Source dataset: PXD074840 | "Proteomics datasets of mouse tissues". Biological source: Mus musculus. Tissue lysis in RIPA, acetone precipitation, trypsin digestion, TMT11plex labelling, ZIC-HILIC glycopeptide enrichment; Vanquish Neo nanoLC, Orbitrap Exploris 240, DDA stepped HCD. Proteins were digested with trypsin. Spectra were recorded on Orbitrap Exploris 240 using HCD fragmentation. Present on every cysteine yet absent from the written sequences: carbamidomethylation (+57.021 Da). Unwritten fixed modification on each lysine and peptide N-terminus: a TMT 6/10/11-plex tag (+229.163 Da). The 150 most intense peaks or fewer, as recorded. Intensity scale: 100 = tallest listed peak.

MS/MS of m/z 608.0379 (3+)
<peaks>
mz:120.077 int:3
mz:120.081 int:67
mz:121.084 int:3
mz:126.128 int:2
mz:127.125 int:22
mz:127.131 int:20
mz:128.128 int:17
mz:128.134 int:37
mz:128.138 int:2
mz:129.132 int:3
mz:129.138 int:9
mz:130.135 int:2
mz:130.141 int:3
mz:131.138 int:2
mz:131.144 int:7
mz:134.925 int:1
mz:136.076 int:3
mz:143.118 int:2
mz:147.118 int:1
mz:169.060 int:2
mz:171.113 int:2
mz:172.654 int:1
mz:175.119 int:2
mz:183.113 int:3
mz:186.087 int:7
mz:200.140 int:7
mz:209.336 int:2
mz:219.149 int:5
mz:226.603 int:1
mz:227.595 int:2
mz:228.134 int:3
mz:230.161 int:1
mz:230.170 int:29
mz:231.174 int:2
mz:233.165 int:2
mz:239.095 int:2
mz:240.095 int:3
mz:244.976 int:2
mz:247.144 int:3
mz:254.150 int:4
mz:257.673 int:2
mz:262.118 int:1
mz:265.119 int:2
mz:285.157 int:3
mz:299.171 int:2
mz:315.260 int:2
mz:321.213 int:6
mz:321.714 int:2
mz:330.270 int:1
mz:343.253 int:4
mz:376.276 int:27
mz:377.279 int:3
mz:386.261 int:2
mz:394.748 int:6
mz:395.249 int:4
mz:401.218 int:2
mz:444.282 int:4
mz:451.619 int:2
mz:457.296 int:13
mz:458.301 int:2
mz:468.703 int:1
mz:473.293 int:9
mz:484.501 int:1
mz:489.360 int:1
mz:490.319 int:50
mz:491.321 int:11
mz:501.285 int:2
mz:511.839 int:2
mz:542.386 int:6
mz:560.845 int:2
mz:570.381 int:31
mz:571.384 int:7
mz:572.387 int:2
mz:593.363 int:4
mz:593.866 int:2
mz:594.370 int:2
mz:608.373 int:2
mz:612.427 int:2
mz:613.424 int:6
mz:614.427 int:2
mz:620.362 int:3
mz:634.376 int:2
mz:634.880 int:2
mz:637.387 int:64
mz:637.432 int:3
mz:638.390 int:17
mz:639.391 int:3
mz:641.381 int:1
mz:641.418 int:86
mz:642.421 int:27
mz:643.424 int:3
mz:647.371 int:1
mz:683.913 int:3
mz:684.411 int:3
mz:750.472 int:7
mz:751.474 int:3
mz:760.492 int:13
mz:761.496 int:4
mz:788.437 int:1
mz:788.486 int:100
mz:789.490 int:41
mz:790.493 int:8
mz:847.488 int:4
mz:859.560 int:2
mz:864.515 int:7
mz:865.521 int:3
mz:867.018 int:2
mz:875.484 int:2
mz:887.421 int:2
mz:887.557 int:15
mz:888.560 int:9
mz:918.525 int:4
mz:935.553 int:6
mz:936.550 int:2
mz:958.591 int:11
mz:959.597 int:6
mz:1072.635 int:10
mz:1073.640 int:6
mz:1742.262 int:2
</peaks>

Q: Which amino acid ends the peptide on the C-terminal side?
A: That is lysine (K).

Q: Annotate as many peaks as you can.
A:
  788.486 b_5
  641.418 b_4
  120.081 imm. F
  637.387 y_3
  490.319 y_2
  789.490 b_5 13C
  128.134 reporter
  570.381 b_3
  230.170 cleaved tag
  642.421 b_4 13C
  376.276 y_1
  127.125 reporter
  127.131 reporter
  638.390 y_3 13C
  128.128 reporter
  887.557 b_6
  760.492 a_5
  457.296 b_2
  958.591 b_7
  491.321 y_2 13C
  1072.635 b_8
  129.138 reporter
  888.560 b_6 13C
  473.293 y_2-NH3
  790.493 b_5 13C2
  750.472 y_4
  200.140 internal NL-CO
  571.384 b_3 13C
  864.515 y_5
  131.144 reporter
  186.087 internal AN
  1073.640 b_8 13C
  542.386 a_3
  959.597 b_7 13C
  613.424 a_4
  935.553 y_6
  219.149 internal FV-CO
  761.496 a_5 13C
  918.525 y_6-NH3
  343.253 b_1
  847.488 y_5-NH3
  121.084 imm. F 13C
  377.279 y_1 13C
  865.521 y_5 13C
  129.132 reporter
  639.391 y_3 13C2
  620.362 y_3-NH3
  751.474 y_4 13C
  643.424 b_4 13C2
  247.144 internal FV
  130.141 reporter
  228.134 internal NL
  285.157 internal VAN
  128.138 reporter
  315.260 a_1
  131.138 reporter
  936.550 y_6 13C
  859.560 a_6
  171.113 internal VA
  458.301 b_2 13C
  130.135 reporter
  231.174 cleaved tag 13C
  143.118 internal VA-CO
  614.427 a_4 13C
  299.171 internal NLA
  126.128 reporter
  572.387 b_3 13C2
  262.118 internal FN

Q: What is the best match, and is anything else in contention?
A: {"LNLAFVANLFNK": "99%"}

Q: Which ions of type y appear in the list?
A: y1, y2, y3, y4, y5 and y6.

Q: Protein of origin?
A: Plastin-3 (Pls3, Q99K51), residues 365 to 376.

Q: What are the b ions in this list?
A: b1, b2, b3, b4, b5, b6, b7 and b8.